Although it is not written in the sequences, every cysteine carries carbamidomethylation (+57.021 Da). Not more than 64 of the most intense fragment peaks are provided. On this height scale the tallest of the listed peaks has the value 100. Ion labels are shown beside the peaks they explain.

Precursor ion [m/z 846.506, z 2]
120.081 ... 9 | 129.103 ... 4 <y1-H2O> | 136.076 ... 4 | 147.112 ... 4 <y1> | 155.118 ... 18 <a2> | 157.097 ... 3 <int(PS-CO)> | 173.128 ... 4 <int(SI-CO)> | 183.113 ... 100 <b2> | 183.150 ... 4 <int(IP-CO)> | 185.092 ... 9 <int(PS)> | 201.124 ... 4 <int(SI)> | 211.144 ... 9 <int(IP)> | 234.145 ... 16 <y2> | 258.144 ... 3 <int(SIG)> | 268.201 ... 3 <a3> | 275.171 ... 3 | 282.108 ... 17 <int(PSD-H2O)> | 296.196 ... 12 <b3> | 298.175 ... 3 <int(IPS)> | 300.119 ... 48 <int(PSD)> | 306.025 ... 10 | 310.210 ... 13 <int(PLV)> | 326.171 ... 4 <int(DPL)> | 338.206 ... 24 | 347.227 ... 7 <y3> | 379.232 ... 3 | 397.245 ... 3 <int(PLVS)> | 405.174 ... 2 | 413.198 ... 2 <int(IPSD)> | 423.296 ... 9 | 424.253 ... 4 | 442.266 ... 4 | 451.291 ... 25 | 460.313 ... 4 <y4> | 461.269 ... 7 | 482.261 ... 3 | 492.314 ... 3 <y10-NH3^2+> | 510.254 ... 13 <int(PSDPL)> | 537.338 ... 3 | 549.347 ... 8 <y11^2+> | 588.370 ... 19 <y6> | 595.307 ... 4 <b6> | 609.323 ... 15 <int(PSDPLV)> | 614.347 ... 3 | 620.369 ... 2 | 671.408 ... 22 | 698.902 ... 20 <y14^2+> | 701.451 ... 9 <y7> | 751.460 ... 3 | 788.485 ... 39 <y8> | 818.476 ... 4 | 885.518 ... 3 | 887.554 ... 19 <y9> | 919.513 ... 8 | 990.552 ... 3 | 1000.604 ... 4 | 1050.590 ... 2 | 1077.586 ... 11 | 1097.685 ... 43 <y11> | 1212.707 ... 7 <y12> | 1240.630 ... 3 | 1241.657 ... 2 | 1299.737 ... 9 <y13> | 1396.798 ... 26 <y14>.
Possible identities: {"(+26)-VGIPSDPLVSIGALISK": "85%"}
Intensity explained: 74%
Backbone bonds with an ion: 13 of 16
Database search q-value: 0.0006
Source protein: 2-aminomuconic semialdehyde dehydrogenase (ALDH8A1, Q9H2A2)
Taxon: Homo sapiens
Stretches of unproven order: V1-G2, P7-L8, G12-A13

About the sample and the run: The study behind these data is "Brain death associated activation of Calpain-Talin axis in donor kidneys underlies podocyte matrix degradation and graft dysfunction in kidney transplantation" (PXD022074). Sampled organism(s): Homo sapiens. Sample conditions: run type: fraction series; material: kidney cortex biopsy, pooled; fraction: gel slice 13. Digested with trypsin. The instrument in this experiment was Q Exactive HF.